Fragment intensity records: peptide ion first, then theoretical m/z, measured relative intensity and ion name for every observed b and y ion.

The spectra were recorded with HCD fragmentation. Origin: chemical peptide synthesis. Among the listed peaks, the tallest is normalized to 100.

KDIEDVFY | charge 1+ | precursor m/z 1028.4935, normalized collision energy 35
182.081 3 y1
244.129 91 b2
329.150 16 y2
357.213 52 b3
486.256 61 b4
601.283 100 b5
700.351 55 b6
847.420 16 b7

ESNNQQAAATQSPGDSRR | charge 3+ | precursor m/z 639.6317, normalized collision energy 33
175.119 5 y1
344.180 8 y6++
387.696 7 y7++
418.252 10 y3
502.249 8 y9++
537.768 23 y10++
573.286 65 y11++
608.805 100 y12++
672.834 77 y13++
736.864 34 y14++
793.885 30 y15++
850.907 21 y16++
894.423 9 y17++

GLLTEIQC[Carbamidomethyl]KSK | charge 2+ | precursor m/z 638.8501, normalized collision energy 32
147.113 10 y1
171.113 33 b2
234.145 17 y2
284.197 23 b3
362.240 11 y3
382.210 4 y6++
385.245 13 b4
446.731 8 y7++
497.255 52 y8++
514.287 8 b5
522.270 28 y4
522.281 28 b9++
553.797 49 y9++
610.339 5 y10++
627.371 2 b6
650.329 32 y5
755.430 2 b7
763.413 54 y6
892.456 53 y7
915.460 1 b8
993.503 100 y8
1106.587 26 y9
1130.587 5 b10

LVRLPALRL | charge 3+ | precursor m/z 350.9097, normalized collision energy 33
132.102 2 y1
185.134 10 b3++
213.160 3 b2
241.676 1 b4++
285.192 7 y5++
288.203 21 y2
290.202 2 b5++
325.721 1 b6++
341.734 1 y6++
369.261 52 b3
401.287 27 y3
419.785 31 y7++
469.319 100 y8++
472.324 46 y4
482.345 25 b4
569.377 55 y5
650.435 11 b6
682.461 16 y6